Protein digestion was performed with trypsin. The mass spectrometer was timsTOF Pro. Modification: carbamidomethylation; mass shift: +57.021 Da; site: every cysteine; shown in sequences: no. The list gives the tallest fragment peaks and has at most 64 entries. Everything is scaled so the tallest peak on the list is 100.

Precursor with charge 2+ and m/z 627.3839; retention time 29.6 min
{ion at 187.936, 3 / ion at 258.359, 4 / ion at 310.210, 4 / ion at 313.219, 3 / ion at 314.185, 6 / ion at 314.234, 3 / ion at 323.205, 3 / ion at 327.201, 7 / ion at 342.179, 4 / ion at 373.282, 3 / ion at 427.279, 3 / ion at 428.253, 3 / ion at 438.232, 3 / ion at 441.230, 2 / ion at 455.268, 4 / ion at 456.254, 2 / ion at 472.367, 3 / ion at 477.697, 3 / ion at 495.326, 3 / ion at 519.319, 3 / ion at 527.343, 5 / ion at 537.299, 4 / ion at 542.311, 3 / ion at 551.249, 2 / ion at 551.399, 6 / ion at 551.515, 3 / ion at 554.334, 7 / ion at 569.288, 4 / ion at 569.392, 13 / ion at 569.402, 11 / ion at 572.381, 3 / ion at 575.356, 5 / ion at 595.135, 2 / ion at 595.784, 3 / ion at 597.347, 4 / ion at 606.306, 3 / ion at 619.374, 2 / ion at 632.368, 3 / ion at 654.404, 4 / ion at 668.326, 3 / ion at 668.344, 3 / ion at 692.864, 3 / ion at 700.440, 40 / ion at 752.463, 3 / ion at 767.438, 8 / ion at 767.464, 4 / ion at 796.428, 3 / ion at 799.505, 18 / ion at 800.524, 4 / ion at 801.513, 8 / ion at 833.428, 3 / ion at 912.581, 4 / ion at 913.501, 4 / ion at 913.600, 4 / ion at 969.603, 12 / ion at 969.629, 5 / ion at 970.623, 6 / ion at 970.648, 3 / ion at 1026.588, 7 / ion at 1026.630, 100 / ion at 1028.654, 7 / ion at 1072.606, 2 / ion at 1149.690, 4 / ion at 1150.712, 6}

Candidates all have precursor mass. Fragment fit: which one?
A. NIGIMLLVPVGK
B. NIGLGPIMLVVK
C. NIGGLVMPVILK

C, i.e. NIGGLVMPVILK. Totals of matched b and y ions: 2 for A, 5 for B and 10 for C.

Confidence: secure
Peak labels:
PVI internal	310.210
a4+	314.185
GGLV internal	327.201
b4+	342.179
y3+	373.282
b5-NH3+	438.232
b5+	455.268
b6-NH3+	537.299
b6+	554.334
y5+	569.402
b7-NH3+	668.344
y6+	700.440
y7+	799.505
y8+	912.581
y9+	969.629
y10+	1026.630